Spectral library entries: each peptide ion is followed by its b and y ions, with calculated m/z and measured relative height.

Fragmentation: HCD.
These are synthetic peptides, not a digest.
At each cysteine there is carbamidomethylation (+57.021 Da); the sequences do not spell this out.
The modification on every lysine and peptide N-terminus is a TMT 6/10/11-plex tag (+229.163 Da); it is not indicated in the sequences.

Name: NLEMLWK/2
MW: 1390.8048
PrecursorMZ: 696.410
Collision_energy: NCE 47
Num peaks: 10
344.2131 100 b1
376.2757 39 y1
457.2972 37 b2
562.3550 25 y2
586.3398 97 b3
675.4391 7 y3
717.3802 28 b4
806.4796 3 y4
830.4644 6 b5
935.5222 1 y5

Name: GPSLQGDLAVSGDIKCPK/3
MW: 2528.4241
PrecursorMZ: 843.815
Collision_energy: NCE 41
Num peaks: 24
287.1917 32 b1
376.2757 43 y1
471.2765 36 b3
473.3285 100 y2
495.8122 8 y4++
552.3542 46 y5++
584.3605 45 b4
633.3591 31 y3
638.3784 7 y7++
681.8944 13 y8++
712.4191 26 b5
731.4286 8 y9++
766.9471 7 y10++
769.4406 9 b6
823.4892 9 y11++
884.4675 95 b7
949.0434 6 b15++
990.6171 11 y4
997.5516 16 b8
1068.5887 22 b9
1103.7010 10 y5
1167.6571 14 b10
1218.7280 6 y6
1362.7815 10 y8

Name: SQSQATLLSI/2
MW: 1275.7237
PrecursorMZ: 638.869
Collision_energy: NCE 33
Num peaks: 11
132.1019 9 y1
219.1339 58 y2
332.2180 8 y3
445.2608 11 b2
532.2928 11 b3
660.3514 32 b4
731.3885 38 b5
832.4362 100 b6
945.5203 92 b7
1058.6044 27 b8
1145.6364 2 b9

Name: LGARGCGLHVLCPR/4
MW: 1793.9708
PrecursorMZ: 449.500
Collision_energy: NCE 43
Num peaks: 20
175.1190 44 y1
272.1717 39 y2
314.2106 9 b4++
342.7213 7 b5++
343.2543 14 b1
384.5484 3 b9+++
391.2105 5 y6++
400.2757 15 b2
422.7367 14 b6++
432.2024 36 y3
451.2474 100 b7++
471.3128 12 b3
507.7894 56 b8++
545.2864 93 y4
576.3189 19 b9++
644.3549 41 y5
684.4354 4 b5
781.4138 6 y6
901.4875 10 b7
1014.5716 6 b8

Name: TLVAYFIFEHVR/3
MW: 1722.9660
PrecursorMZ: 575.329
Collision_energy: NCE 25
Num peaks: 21
175.1190 13 y1
206.1268 4 y3++
270.6481 2 y4++
274.1874 9 y2
344.1823 24 y5++
400.7243 24 y6++
411.2463 18 y3
444.3019 4 b2
474.2585 24 y7++
540.2889 30 y4
555.7902 14 y8++
591.3087 4 y9++
614.4075 66 b4
687.3573 100 y5
725.9003 11 b10++
775.4344 8 b11++
777.4708 76 b5
800.4413 45 y6
924.5392 52 b6
947.5098 17 y7
1037.6233 11 b7

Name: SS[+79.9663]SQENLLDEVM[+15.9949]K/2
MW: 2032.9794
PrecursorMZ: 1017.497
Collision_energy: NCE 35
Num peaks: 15
317.2022 45 b1
376.2757 100 y1
484.2006 15 b2
523.3112 15 y2
571.2326 4 b3
622.3796 10 y3
699.2912 11 b4
751.4221 19 y4
828.3338 9 b5
866.4491 11 y5
942.3767 12 b6
979.5331 6 y6
1055.4608 12 b7
1283.5718 8 b9
1335.7028 3 y9

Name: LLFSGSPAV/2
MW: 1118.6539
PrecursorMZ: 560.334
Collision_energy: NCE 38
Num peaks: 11
118.0863 6 y1
189.1234 13 y2
286.1761 75 y3
343.2543 37 b1
373.2082 2 y4
456.3383 56 b2
603.4067 60 b3
690.4388 30 b4
747.4603 70 b5
834.4922 100 b6
1002.5822 7 b8

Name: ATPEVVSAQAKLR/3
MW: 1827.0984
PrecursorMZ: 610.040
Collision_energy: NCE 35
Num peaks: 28
175.1190 37 y1
288.2030 5 y2
301.2073 38 b1
358.7527 6 y4++
402.2550 57 b2
422.7820 3 y5++
458.3005 12 y6++
501.8165 16 y7++
551.3507 17 y8++
600.8849 47 y9++
628.3503 70 b4
645.4609 5 y3
665.4062 4 y10++
713.9326 100 y11++
716.4980 11 y4
727.4188 60 b5
764.4564 40 y12++
770.9586 22 b11++
826.4872 21 b6
827.5006 49 b12++
844.5566 10 y5
913.5192 9 b7
915.5937 9 y6
984.5563 5 b8
1002.6257 36 y7
1101.6942 16 y8
1200.7626 4 y9
1426.8579 6 y11

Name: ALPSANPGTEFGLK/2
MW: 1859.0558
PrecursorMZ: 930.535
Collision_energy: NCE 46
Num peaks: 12
301.2073 100 b1
376.2757 17 y1
414.2914 31 b2
489.3598 4 y2
511.3441 2 b3
546.3813 7 y3
598.3762 6 b4
669.4133 2 b5
693.4497 5 y4
783.4562 3 b6
822.4922 1 y5
1077.6141 2 y8

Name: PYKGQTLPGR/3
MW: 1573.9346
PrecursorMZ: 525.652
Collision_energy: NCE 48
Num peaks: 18
175.1190 100 y1
232.1404 8 y2
327.2230 3 b1
329.1932 80 y3
424.2757 27 b3++
442.2773 24 y4
452.7865 28 b4++
490.2863 19 b2
516.8157 63 b5++
543.3250 24 y5
567.3396 29 b6++
623.8817 5 b7++
624.8668 7 y9++
671.3835 5 y6
700.9188 3 b9++
728.4050 26 y7
1085.6628 3 y8
1248.7262 4 y9

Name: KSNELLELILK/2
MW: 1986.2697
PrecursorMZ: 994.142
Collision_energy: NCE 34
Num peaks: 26
376.2757 100 y1
489.3598 74 y2
515.8185 8 b5++
572.3605 8 b6++
587.4281 38 b1
602.4438 30 y3
636.8818 52 b7++
674.4601 7 b2
693.4238 74 b8++
715.5280 27 y4
749.9659 37 b9++
788.5031 9 b3
806.5079 12 b10++
844.5705 16 y5
917.5457 28 b4
957.6546 13 y6
1030.6298 19 b5
1070.7386 12 y7
1143.7137 13 b6
1199.7812 4 y8
1272.7563 26 b7
1313.8242 4 y9
1385.8405 20 b8
1400.8562 13 y10
1498.9246 19 b9
1612.0085 12 b10